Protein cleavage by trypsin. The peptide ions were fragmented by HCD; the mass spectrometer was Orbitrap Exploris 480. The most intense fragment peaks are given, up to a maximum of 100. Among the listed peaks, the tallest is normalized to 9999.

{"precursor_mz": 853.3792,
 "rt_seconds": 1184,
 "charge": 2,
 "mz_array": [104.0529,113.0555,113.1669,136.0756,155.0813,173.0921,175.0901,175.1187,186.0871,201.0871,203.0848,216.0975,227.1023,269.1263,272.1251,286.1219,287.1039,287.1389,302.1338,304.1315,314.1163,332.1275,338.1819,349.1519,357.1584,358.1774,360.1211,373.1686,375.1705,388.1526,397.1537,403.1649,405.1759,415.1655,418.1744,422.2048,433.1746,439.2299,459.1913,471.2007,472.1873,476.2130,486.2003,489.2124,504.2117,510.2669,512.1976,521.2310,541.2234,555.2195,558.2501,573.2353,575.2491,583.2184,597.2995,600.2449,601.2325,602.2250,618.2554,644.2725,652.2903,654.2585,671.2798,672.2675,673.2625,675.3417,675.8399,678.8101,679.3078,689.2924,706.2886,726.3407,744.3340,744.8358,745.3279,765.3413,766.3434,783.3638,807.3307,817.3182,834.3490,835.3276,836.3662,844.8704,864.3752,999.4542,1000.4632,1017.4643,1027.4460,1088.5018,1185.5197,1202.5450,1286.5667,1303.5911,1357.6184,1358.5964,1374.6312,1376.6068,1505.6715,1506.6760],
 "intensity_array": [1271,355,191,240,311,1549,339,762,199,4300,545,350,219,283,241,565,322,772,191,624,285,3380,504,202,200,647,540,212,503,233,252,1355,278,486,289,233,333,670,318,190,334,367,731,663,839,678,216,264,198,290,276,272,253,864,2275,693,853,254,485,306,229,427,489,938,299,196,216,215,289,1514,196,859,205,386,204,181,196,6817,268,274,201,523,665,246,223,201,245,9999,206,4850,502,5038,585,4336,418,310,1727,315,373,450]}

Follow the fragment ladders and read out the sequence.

From precursor m/z 853.3792 and charge 2+, the neutral mass comes to 1704.744 Da.

Here is the y series, read from the C-terminus and starting from water plus a proton (19.018):
y1 175.1187: +156.1009 = R
y2 338.1819: +163.0632 = Y
y3 439.2299: +101.0480 = T
y4 510.2669: +71.0370 = A
y5 597.2995: +87.0326 = S
y6 726.3407: +129.0412 = E
y7 783.3638: +57.0231 = G
y9 1017.4643: +234.1005 = a gap that could be A + Y, or F + S, or H + P
y10 1088.5018: +71.0375 = A
y11 1202.5450: +114.0432 = N
y12 1303.5911: +101.0461 = T
y13 1374.6312: +71.0401 = A
y14 1505.6715: +131.0403 = M
From: last y ion; to: whole peptide (MH+); difference: 200.08 = a gap that could be A + E, or C + P

b ions in order from the N-terminus, measured from a proton (1.007):
b2 201.0871: +200.0798 = a gap that could be A + E, or C + P
b3 332.1275: +131.0404 = M
b4 403.1649: +71.0374 = A
b5 504.2117: +101.0468 = T
b6 618.2554: +114.0437 = N
b7 689.2924: +71.0370 = A

Partial sequence: [gap 200.0798]MATNA[gap 234.1005]GESATYR.

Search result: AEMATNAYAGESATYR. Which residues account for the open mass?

AE weighs 200.080, for the gap of 200.0798.
YA weighs 234.100, for the gap of 234.1005.
Its calculated mass is 1704.741 Da, and the precursor gives 1704.744.

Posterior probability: 99%
Fragment assignments:
y1	175.1187
y2	338.1819
y3	439.2299
y4	510.2669
y5	597.2995
y6	726.3407
y7	783.3638
y9	1017.4643
y10	1088.5018
y11	1202.5450
y12	1303.5911
y13	1374.6312
y14	1505.6715
b2	201.0871
b3	332.1275
b4	403.1649
b5	504.2117
b6	618.2554
b7	689.2924
y3-NH3	422.2048
y7-NH3	766.3434
y9-H2O	999.4542
y11-NH3	1185.5197
y12-NH3	1286.5667
y13-H2O²⁺	678.8101
y13-NH3²⁺	679.3078
y14-H2O²⁺	744.3340
b3-H2O	314.1163
b5-H2O	486.2003
b6-H2O	600.2449
b6-NH3	601.2325
b7-H2O	671.2798
b7-NH3	672.2675
b8-H2O	834.3490
b8-NH3	835.3276
a2	173.0921
a3	304.1315
a4	375.1705
precursor-NH3²⁺	844.8704
int(MA-CO)	175.0901
int(NA)	186.0871
int(MA)	203.0848
int(TN)	216.0975
int(NAY)	349.1519
int(MATN)	418.1744
int(EMAT)	433.1746
Imm-M	104.0529
Imm-Y	136.0756
y9-H2O isotope	1000.4632
y14 isotope	1506.6760